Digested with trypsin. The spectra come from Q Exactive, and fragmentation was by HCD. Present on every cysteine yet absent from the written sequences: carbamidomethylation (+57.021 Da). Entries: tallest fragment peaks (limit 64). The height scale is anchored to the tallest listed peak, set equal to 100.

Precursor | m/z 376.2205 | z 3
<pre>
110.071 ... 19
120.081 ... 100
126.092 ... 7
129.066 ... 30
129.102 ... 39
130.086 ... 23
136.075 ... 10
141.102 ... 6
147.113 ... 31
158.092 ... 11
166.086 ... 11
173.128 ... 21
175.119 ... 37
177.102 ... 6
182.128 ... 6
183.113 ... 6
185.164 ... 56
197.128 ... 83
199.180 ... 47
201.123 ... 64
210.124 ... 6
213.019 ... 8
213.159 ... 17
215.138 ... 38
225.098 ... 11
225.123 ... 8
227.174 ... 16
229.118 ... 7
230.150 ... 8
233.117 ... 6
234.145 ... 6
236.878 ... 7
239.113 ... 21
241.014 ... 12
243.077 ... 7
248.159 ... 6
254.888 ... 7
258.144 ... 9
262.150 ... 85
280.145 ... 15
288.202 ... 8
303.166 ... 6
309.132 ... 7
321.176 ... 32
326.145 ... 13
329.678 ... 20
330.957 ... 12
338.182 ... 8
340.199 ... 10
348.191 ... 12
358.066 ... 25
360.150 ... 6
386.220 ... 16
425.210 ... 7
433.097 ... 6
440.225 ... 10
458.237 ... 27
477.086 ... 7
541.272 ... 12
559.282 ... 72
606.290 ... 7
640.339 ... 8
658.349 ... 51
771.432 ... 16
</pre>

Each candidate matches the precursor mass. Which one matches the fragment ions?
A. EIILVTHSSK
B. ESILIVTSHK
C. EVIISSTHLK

Choose A, EIILVTHSSK. Matched b and y fragment ions: 10 for A, 1 for B and 2 for C.

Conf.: very strong, 99%
Ions assigned: y1+ 147.113, y2+ 234.145, y3+ 321.176, y4+ 458.237, y5+ 559.282, y5++ 280.145, y6+ 658.349, y6++ 329.678, y7+ 771.432, y7++ 386.220, y1-H2O+ 129.102, y1-NH3+ 130.086, y3-H2O+ 303.166, y4-H2O+ 440.225, y5-H2O+ 541.272, y6-H2O+ 640.339, b2-H2O+ 225.123, a2+ 215.138, int(THS) 326.145, int(VTH) 338.182, int(VTHS) 425.210, immonium H 110.071